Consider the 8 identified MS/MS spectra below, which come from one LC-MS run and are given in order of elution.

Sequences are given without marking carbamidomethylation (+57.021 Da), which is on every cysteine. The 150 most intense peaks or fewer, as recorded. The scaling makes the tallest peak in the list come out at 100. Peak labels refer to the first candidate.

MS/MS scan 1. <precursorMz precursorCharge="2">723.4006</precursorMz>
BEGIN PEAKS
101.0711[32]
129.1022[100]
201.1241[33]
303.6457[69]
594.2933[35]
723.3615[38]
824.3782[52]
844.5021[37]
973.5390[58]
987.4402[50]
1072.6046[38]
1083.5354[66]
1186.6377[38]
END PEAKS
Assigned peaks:
844.5021  y7
973.5390  y8 +E
1072.6046  y9 +V
1186.6377  y10 +N
Ranked matches:
1. MKNVEWVIGTLR [90%]
Precursor mass error: +0.4 ppm | Backbone bonds with an ion: 4 of 11 | Protein: NAD(P)H-dependent oxidoreductase (IGS65_002795, A0AAX1K3Y3) | Organism: Streptococcus mutans | Neutral mass: 1444.787 Da

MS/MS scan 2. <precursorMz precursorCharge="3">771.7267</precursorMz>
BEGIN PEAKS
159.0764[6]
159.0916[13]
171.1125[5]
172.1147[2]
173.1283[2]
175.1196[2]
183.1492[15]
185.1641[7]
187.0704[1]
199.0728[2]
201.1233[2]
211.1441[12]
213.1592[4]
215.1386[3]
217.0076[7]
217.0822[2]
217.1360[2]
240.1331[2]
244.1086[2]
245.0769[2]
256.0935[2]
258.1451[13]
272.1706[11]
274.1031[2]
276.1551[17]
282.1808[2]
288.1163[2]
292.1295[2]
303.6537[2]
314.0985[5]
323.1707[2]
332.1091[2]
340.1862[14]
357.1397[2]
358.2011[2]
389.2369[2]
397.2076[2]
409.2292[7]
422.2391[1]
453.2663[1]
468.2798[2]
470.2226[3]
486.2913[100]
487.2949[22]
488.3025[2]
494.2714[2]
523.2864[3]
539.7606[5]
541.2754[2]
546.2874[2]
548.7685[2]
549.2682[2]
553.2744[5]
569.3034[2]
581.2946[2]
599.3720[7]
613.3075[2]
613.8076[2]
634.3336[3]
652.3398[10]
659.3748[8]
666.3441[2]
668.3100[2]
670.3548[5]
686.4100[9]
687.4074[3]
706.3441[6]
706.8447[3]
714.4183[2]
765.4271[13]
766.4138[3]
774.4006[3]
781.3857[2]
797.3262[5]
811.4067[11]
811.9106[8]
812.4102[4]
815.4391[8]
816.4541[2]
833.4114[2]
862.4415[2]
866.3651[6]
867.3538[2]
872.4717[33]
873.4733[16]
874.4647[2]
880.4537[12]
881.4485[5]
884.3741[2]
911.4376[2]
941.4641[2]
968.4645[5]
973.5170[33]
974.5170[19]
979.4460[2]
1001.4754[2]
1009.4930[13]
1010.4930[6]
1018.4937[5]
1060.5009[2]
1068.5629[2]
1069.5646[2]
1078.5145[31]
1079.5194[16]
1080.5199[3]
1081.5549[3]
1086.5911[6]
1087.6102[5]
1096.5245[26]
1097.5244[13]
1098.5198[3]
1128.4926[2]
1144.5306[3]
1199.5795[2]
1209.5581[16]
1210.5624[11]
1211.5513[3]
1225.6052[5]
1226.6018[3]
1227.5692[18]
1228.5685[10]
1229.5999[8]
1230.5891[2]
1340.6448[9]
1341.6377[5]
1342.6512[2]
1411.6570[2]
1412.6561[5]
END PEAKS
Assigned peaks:
276.1551  y2 +EK
389.2369  y3 +I
486.2913  y4 +P
599.3720  y5 +I
686.4100  y6 +S
815.4391  y7 +E
872.4717  y8 +G
973.5170  y9 +T
1086.5911  y10 +L
213.1592  b2 +VL
494.2714  b5 +SGH
581.2946  b6 +S
652.3398  b7 +A
765.4271  b8 +I
880.4537  b9 +D
1009.4930  b10 +E
1096.5245  b11 +S
548.7685  b11 2+
1227.5692  b12 +M
1340.6448  b13 +L
258.1451  y2-H2O
468.2798  y4-H2O
282.1808  b3-H2O
634.3336  b7-H2O
862.4415  b9-H2O
1078.5145  b11-H2O
539.7606  b11-H2O 2+
1209.5581  b12-H2O
185.1641  a2
159.0764  int SA
173.1283  int LS-CO
183.1492  int IP-CO
187.0704  int GE
199.0728  int ES-H2O
201.1233  int LS
211.1441  int IP
215.1386  int LT
217.0822  int ES
245.0769  int DE
256.0935  int GES-H2O
274.1031  int GES
288.1163  int TGE
314.0985  int DES-H2O
332.1091  int DES
340.1862  int PIE
453.2663  int IPIE
487.2949  y4 isotope
488.3025  y4 2nd isotope
549.2682  b11 2+ isotope
687.4074  y6 isotope
873.4733  y8 isotope
974.5170  y9 isotope
1010.4930  b10 isotope
1079.5194  b11-H2O isotope
1080.5199  b11-H2O 2nd isotope
1097.5244  b11 isotope
1098.5198  b11 2nd isotope
1210.5624  b12-H2O isotope
1228.5685  b12 isotope
1341.6377  b13 isotope
1342.6512  b13 2nd isotope
Ranked matches:
1. VLSGHSAIDESMLTGESIPIEK [99%]
Precursor mass error: +0.6 ppm | Backbone bonds with an ion: 17 of 21 | Neutral mass: 2312.158 Da

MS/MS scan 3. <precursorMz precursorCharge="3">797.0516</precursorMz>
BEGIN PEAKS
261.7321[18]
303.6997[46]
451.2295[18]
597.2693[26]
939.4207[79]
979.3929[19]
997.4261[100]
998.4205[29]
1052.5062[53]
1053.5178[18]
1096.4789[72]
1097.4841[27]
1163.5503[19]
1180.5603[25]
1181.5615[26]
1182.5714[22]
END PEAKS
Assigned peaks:
597.2693  y5
939.4207  y8 +DNI
1052.5062  y9 +I
1180.5603  y10 +Q
451.2295  b4
997.4261  b9
1096.4789  b10 +V
1163.5503  y10-NH3
979.3929  b9-H2O
1053.5178  y9 isotope
1097.4841  b10 isotope
1181.5615  y10 isotope
1182.5714  y10 2nd isotope
Ranked matches:
1. EHAISTQDDVIQIDNISMMTK [90%]
Precursor mass error: +1.2 ppm | Backbone bonds with an ion: 7 of 20 | Protein: DUF3137 domain-containing protein (IGS65_007945, A0AAX1K1G5) | Organism: Streptococcus mutans | Neutral mass: 2388.133 Da

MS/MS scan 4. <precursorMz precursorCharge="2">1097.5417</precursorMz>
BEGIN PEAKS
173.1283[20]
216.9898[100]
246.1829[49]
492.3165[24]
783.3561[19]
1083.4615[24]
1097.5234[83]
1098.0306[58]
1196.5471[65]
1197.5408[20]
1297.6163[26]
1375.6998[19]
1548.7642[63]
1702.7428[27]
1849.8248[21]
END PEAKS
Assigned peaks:
246.1829  y2 +VK
492.3165  y4 +FV
1548.7642  y13
783.3561  b8
1083.4615  b11 +DAN
1196.5471  b12 +I
1297.6163  b13 +T
1702.7428  b16 +FEE
1849.8248  b17 +F
173.1283  a2
1197.5408  b12 isotope
Ranked matches:
1. SISDTAAHDANITFEEFVVK [90%]
Precursor mass error: +4.5 ppm | Backbone bonds with an ion: 8 of 19 | Protein: adenosylhomocysteine nucleosidase (IGS65_000600, A0AAX1K3F0) | Organism: Streptococcus mutans | Neutral mass: 2193.069 Da

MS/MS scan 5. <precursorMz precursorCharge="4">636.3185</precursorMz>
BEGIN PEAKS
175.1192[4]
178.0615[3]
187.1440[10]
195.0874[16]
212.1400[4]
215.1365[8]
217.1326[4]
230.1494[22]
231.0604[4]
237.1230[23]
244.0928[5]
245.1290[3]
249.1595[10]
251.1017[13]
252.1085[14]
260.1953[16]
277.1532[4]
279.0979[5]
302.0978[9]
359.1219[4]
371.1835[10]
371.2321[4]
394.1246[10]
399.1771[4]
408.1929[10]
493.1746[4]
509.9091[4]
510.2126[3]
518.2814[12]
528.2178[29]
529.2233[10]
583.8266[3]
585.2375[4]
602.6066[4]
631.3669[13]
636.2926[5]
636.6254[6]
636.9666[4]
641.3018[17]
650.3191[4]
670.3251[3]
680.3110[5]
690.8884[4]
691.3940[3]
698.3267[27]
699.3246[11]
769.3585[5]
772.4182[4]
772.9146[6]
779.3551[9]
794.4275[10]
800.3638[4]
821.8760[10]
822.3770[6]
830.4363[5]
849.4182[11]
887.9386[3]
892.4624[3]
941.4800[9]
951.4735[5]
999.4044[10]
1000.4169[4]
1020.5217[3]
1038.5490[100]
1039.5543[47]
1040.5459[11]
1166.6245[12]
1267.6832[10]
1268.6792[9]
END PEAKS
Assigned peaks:
260.1953  y2 +LK
518.2814  y4 +EE
631.3669  y5 +L
794.4275  y6 +Y
941.4800  y7 +F
1038.5490  y8 +P
1166.6245  y9 +K
583.8266  y9 2+
1267.6832  y10 +T
690.8884  y11 2+ +L
772.4182  y12 2+ +Y
951.4735  y16 2+
195.0874  b2 +GH
252.1085  b3 +G
399.1771  b4 +F
528.2178  b5 +E
641.3018  b6 +L
698.3267  b7 +G
769.3585  b8 +A
999.4044  b10 +DD
371.2321  y3-H2O
1020.5217  y8-H2O
510.2126  b5-H2O
680.3110  b7-H2O
371.1835  a4
670.3251  a7
187.1440  int LT-CO
212.1400  int TK-H2O
215.1365  int LT
217.1326  int PF-CO
230.1494  int TK
231.0604  int DD
244.0928  int GAD
245.1290  int PF
249.1595  int YL-CO
251.1017  int DY-CO
277.1532  int YL
279.0979  int DY
302.0978  int ADD
394.1246  int DDY
408.1929  int PFY
650.3191  int PFYLE
779.3551  int PFYLEE
529.2233  b5 isotope
691.3940  y11 2+ isotope
699.3246  b7 isotope
772.9146  y12 2+ isotope
1039.5543  y8 isotope
1268.6792  y10 isotope
Ranked matches:
1. GHGFELGADDYLTKPFYLEELK [99%]
Precursor mass error: +0.8 ppm | Backbone bonds with an ion: 17 of 21 | Protein: Response regulator transcription factor (IGS65_002625, A0AAX1K4K9) | Organism: Streptococcus mutans | Neutral mass: 2541.245 Da

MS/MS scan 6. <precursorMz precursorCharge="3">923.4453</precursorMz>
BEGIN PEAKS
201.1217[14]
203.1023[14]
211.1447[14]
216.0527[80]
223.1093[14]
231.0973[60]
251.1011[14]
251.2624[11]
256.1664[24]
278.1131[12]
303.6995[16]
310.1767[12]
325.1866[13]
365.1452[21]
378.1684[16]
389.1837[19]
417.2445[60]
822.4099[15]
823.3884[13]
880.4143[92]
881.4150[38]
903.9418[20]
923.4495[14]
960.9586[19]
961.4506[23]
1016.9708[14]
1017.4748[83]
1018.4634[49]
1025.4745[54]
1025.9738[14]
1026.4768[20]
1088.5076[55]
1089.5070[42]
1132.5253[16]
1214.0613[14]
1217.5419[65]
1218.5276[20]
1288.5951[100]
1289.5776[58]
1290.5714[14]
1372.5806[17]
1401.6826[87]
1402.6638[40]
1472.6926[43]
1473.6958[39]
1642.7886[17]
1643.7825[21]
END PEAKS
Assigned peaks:
417.2445  y3 +LER
823.3884  y7
880.4143  y8 +G
1017.4748  y9 +H
1088.5076  y10 +A
1217.5419  y11 +E
1288.5951  y12 +A
1401.6826  y13 +L
1472.6926  y14 +A
1642.7886  y16 +GL
960.9586  y18 2+ +DY
1025.4745  y19 2+ +E
256.1664  b3 +GVV
1016.9708  y19-NH3 2+
325.1866  b4-H2O
223.1093  int SY-CO
251.1011  int SY
278.1131  int YN
365.1452  int SYN
881.4150  y8 isotope
1025.9738  y19 2+ isotope
1026.4768  y19 2+ 2nd isotope
1089.5070  y10 isotope
1473.6958  y14 isotope
1643.7825  y16 isotope
Ranked matches:
1. GVVSYNVEDYGLALAEAHGAGYDLER [99%]
Precursor mass error: +1.9 ppm | Backbone bonds with an ion: 13 of 25 | Protein: Dihydrodipicolinate reductase (IGS65_005290, A0AAX1JZJ1) | Organism: Streptococcus mutans | Neutral mass: 2767.314 Da

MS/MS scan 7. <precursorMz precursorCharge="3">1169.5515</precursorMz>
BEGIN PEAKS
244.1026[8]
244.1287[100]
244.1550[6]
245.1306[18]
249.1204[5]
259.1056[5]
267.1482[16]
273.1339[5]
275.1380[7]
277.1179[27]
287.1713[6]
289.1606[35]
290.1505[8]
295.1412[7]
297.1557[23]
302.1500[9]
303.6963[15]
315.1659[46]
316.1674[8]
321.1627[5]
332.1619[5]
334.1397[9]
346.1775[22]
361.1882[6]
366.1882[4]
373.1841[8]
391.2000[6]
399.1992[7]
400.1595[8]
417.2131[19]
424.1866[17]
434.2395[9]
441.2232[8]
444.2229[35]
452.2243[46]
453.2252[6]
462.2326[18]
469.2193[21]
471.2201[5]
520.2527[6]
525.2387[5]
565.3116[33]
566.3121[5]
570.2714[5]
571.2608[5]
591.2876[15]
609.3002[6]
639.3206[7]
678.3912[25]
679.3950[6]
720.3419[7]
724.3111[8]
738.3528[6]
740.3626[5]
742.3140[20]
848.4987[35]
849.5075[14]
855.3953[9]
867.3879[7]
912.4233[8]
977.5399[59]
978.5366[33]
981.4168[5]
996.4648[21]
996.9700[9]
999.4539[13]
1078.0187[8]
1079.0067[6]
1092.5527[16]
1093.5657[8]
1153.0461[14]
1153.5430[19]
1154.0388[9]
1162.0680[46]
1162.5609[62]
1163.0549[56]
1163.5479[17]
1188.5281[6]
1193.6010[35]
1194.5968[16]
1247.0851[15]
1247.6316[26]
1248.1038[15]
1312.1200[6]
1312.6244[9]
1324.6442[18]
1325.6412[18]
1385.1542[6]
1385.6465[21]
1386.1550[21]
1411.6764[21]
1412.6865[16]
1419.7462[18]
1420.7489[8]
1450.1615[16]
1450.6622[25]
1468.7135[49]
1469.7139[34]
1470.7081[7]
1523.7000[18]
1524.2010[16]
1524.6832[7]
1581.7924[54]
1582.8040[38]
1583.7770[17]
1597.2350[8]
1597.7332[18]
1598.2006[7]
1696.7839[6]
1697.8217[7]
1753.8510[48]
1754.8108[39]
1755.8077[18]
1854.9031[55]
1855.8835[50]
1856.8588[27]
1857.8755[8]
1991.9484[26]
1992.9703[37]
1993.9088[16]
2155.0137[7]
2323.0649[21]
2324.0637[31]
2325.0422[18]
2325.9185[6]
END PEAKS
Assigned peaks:
289.1606  y3 +GGR
452.2243  y4 +Y
565.3116  y5 +L
678.3912  y6 +L
848.4987  y8 +GL
977.5399  y9 +E
1092.5527  y10 +D
1193.6010  y11 +T
1324.6442  y12 +M
1411.6764  y13 +S
1468.7135  y14 +G
1581.7924  y15 +L
1854.9031  y18 +TGD
1991.9484  y19 +H
996.4648  y19 2+
2155.0137  y20 +Y
1078.0187  y20 2+
2323.0649  y22 +PA
1162.0680  y22 2+
1247.0851  y24 2+ +GL
1385.1542  y26 2+ +FE
244.1287  b3 +TAA
315.1659  b4 +A
462.2326  b5 +F
609.3002  b6 +F
738.3528  b7 +E
1753.8510  b16
1153.0461  y22-H2O 2+
297.1557  b4-H2O
444.2229  b5-H2O
591.2876  b6-H2O
720.3419  b7-H2O
867.3879  b8-H2O
287.1713  a4
434.2395  a5
259.1056  int FE-H2O
267.1482  int FF-CO
277.1179  int FE
290.1505  int AAF
295.1412  int FF
332.1619  int PAY
334.1397  int FEG
361.1882  int AAAF
391.2000  int LYGG
424.1866  int FFE
469.2193  int PAYH
245.1306  b3 isotope
316.1674  b4 isotope
453.2252  y4 isotope
566.3121  y5 isotope
679.3950  y6 isotope
849.5075  y8 isotope
978.5366  y9 isotope
996.9700  y19 2+ isotope
1093.5657  y10 isotope
1153.5430  y22-H2O 2+ isotope
1154.0388  y22-H2O 2+ 2nd isotope
1162.5609  y22 2+ isotope
1163.0549  y22 2+ 2nd isotope
1163.5479  y22 2+ 3rd isotope
1194.5968  y11 isotope
1325.6412  y12 isotope
1412.6865  y13 isotope
1469.7139  y14 isotope
1470.7081  y14 2nd isotope
1582.8040  y15 isotope
2324.0637  y22 isotope
Ranked matches:
1. TAAAFFEFEGLPAYHTGDLGSMTDEGLLLYGGR [99%]
Precursor mass error: -4.9 ppm | Backbone bonds with an ion: 23 of 32 | Protein: D-alanine--D-alanyl carrier protein ligase (dltA, Q53526) | Organism: Streptococcus mutans | Neutral mass: 3505.633 Da

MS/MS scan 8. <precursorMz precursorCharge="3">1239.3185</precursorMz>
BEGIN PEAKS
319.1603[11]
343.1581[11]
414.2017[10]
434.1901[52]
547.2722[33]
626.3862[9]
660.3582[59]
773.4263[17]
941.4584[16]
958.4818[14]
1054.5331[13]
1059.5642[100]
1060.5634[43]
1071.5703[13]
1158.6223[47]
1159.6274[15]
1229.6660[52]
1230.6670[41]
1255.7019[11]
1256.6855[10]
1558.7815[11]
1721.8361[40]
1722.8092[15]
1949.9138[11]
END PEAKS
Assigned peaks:
319.1603  y3 +DGK
434.1901  y4 +D
547.2722  y5 +I
660.3582  y6 +L
773.4263  y7 +I
1059.5642  y10 +GQT
1158.6223  y11 +V
1229.6660  y12 +A
1558.7815  y15 +DDV
1721.8361  y16 +Y
958.4818  b9
1071.5703  b10 +I
1255.7019  b12 +AL
941.4584  b9-NH3
1054.5331  b10-NH3
343.1581  int GGLD
1060.5634  y10 isotope
1159.6274  y11 isotope
1230.6670  y12 isotope
Ranked matches:
1. QGIESTKDVIALNVAGGLDIYDDVAVGQTILIDDGK [90%]
Precursor mass error: +3.6 ppm | Backbone bonds with an ion: 13 of 35 | Protein: Pyruvate kinase (pyk, A0AAX1K3G1) | Organism: Streptococcus mutans | Neutral mass: 3714.934 Da

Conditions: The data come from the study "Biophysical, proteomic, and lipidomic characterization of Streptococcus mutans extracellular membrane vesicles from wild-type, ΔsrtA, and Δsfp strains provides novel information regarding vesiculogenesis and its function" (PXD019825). This one is from Streptococcus mutans serotype C. Streptococcus mutans wild type and deletion mutants of sortase A and the 4'-phosphopantetheinyl transferase Sfp were compared. These runs are the proteomes of cytoplasmic membrane preparations from each strain. The design tests how the gene deletions change the membrane proteome. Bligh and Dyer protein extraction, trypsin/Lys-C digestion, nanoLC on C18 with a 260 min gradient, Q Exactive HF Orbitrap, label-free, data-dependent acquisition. Recorded for this sample: material: cytoplasmic membrane; medium: Terleckyj defined medium; genotype: sfp deletion. Digested with trypsin. Which instrument? Q Exactive HF.